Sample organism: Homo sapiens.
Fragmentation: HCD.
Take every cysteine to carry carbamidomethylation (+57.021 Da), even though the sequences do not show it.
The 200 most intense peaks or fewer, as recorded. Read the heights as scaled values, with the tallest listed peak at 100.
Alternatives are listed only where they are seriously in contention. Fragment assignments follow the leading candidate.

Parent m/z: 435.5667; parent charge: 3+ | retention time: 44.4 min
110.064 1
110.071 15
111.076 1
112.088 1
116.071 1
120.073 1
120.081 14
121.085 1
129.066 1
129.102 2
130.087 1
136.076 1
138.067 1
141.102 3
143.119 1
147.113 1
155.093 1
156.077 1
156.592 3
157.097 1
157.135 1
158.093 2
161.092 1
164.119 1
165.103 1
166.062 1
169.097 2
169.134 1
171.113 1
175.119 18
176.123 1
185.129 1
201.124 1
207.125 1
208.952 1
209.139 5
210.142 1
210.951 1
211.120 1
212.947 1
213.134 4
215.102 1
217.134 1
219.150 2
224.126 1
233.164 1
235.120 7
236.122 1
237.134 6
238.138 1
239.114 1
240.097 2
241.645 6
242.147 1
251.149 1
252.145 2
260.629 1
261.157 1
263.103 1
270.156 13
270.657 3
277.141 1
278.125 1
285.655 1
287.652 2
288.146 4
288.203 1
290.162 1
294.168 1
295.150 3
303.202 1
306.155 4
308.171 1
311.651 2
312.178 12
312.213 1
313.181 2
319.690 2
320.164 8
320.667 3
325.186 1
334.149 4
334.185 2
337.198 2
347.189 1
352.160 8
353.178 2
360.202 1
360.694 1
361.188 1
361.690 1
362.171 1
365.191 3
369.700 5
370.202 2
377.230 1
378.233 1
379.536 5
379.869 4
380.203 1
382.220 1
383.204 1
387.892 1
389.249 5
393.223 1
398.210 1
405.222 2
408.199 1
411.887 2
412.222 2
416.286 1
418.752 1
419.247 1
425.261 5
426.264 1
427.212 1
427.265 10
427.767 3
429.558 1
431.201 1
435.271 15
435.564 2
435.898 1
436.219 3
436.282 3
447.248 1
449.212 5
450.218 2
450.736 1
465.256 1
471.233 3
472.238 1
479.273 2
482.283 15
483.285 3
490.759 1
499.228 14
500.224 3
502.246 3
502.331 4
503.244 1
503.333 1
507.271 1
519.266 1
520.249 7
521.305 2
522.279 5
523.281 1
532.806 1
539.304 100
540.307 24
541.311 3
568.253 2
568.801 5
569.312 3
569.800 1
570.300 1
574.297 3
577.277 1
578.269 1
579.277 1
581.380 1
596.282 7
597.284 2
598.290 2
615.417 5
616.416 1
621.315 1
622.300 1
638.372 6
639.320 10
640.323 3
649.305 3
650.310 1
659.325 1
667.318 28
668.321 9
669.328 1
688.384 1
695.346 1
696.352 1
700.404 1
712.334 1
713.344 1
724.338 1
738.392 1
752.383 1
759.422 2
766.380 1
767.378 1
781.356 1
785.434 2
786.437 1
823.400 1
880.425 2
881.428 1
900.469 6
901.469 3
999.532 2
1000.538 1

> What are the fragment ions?
175.119 y1 +R, 312.178 y2 +H, 156.592 y2^2, 425.261 y3 +L, 213.134 y3^2, 482.283 y4 +G, 241.645 y4^2, 539.304 y5 +G, 270.156 y5^2, 638.372 y6 +V, 319.690 y6^2, 785.434 y7 +F, 393.223 y7^2, 900.469 y8 +D, 450.736 y8^2, 999.532 y9 +V, 568.801 y10^2 +H, 379.536 y10^3, 411.887 y11^3 +P, 169.097 b2 +AP, 306.155 b3 +H, 405.222 b4 +V, 520.249 b5 +D, 260.629 b5^2, 667.318 b6 +F, 766.380 b7 +V, 823.400 b8 +G, 880.425 b9 +G, 158.093 y1-NH3, 294.168 y2-H2O, 295.150 y2-NH3, 465.256 y4-NH3, 522.279 y5-NH3, 288.146 b3-H2O, 649.305 b6-H2O, 141.102 a2, 377.230 a4, 639.320 a6, 738.392 a7, 429.558 prec-H2O^3, 435.564 prec^3, 129.102 internal-VG-CO, 143.119 internal-GL-CO, 157.097 internal-VG, 171.113 internal-GL, 207.125 internal-PH-CO, 209.139 internal-HV-CO, 215.102 internal-VD, 235.120 internal-PH, 237.134 internal-HV, 251.149 internal-LH, 263.103 internal-DF, 308.171 internal-GLH, 334.185 internal-PHV, 352.160 internal-HVD, 361.188 internal-FVGG, 362.171 internal-VDF, 365.191 internal-GGLH, 449.212 internal-PHVD, 499.228 internal-HVDF, 596.282 internal-PHVDF, 695.346 internal-PHVDFV, 110.071 immonium H, 112.088 immonium R-NH3, 120.081 immonium F, 111.076 immonium H iso1, 121.085 immonium F iso1, 176.123 y1 iso1, 210.142 internal-HV-CO iso1, 236.122 internal-PH iso1, 238.138 internal-HV iso1, 242.147 y4^2 iso1, 270.657 y5^2 iso1, 313.181 y2 iso1, 379.869 y10^3 iso1, 380.203 y10^3 iso2, 412.222 y11^3 iso1, 426.264 y3 iso1, 435.898 prec^3 iso1, 450.218 internal-PHVD iso1, 483.285 y4 iso1, 523.281 y5-NH3 iso1, 540.307 y5 iso1, 541.311 y5 iso2, 597.284 internal-PHVDF iso1, 598.290 internal-PHVDF iso2, 640.323 a6 iso1, 650.310 b6-H2O iso1, 668.321 b6 iso1, 669.328 b6 iso2, 767.378 b7 iso1, 786.437 y7 iso1, 881.428 b9 iso1, 901.469 y8 iso1, 1000.538 y9 iso1

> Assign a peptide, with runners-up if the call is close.
APHVDFVGGLHR - 99%